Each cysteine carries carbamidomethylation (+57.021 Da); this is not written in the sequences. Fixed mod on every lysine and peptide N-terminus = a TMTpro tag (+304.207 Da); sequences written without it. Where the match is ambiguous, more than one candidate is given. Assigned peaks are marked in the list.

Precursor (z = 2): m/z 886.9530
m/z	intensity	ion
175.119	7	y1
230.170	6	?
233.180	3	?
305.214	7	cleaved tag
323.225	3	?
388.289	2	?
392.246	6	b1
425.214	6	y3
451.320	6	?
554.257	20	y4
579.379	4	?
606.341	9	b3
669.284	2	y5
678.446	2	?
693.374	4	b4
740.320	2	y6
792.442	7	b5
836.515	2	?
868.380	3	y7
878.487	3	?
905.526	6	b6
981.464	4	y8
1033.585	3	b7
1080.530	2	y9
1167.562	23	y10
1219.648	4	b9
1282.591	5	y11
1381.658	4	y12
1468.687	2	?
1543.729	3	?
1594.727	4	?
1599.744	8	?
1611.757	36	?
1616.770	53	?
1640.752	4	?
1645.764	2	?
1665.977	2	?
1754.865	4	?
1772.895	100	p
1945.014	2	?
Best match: SVDSVIQADESYR
Match confidence: 0.99
Lower-ranked matches: none
Mods: only the fixed ones
Calculated mass: 1771.8913 Da
Error: +0.1 ppm
Protein match: Caspase-3 (CASP3, A0A9F2NVF4)
Residues: 109-121

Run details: Organism: Python bivittatus. Sample details: material: heart ventricle tissue; mixed: pooled feeding timepoints (TMT multiplex). Cleaved with trypsin. Acquired on Q Exactive HF-X. Note that fragments of known charge are reported as if singly charged.